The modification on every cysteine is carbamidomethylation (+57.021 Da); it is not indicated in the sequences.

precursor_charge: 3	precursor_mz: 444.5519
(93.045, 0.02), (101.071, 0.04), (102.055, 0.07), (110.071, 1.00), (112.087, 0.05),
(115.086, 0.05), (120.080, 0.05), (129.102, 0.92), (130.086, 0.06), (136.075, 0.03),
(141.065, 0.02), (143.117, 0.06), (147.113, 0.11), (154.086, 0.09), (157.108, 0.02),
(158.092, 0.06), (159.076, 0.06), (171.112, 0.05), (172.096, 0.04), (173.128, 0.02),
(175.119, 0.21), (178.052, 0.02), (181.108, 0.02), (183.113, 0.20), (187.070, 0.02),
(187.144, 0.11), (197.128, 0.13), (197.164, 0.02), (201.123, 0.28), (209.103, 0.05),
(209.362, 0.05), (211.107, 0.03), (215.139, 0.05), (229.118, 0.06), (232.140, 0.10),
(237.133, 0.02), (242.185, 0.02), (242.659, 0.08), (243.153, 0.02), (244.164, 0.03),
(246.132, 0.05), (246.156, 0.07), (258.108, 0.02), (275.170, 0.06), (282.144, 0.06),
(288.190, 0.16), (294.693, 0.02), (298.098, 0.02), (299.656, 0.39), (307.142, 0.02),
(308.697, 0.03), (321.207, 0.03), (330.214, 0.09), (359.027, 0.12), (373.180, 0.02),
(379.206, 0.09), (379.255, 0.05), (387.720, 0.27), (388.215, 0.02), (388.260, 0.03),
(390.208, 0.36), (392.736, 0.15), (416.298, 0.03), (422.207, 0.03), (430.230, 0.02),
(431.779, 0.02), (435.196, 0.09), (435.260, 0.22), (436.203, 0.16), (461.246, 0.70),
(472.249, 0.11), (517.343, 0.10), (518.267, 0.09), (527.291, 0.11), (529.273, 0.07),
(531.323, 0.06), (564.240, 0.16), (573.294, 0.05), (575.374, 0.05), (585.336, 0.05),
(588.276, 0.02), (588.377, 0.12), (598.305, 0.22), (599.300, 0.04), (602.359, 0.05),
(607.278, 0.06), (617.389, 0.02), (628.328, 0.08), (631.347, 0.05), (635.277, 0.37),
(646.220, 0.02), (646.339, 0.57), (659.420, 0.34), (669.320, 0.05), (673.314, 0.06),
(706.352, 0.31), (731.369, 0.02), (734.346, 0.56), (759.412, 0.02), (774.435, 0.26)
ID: RYDEAVHAGSAR
Estimated probability: 0.99
Mods: none
Molecular formula: C55H86N20O19
Theoretical neutral mass: 1330.6378 Da
Mass error: -3.0 ppm
Matched intensity: 42%
Bonds covered: 9 of 11
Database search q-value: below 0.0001
Protein match: Acetyl/propionyl-CoA carboxylase, carboxyltransferase subunit (RAM_04820, A0A9R0NRU1)
Location: 31-42
Protein's organism: Amycolatopsis mediterranei
What each peak is: 175.119 y1, 246.156 y2, 390.208 y4, 461.246 y5, 598.305 y6, 299.656 y6^2, 588.276 y11^2, 435.196 b3, 564.240 b4, 635.277 b5, 734.346 b6, 436.203 b7^2, 157.108 y1-18, 158.092 y1-17, 373.180 y4-17, 607.278 a5, 706.352 a6, 379.206 int AVHA, 102.055 immonium E, 110.071 immonium H, 112.087 immonium R-17, 136.075 immonium Y
Probable second peptide in the scan: RAVSDASATPEAR (3+), giving 472.249 y4, 529.273 b5, 573.294 y5, 731.369 y7

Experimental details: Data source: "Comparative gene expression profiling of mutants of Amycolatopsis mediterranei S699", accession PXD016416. Taxonomy: Amycolatopsis mediterranei S699. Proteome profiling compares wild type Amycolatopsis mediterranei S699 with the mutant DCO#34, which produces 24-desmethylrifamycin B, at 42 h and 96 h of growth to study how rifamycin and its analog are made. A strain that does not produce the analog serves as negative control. The digest was prepared with trypsin. Instrument for these spectra: Q Exactive.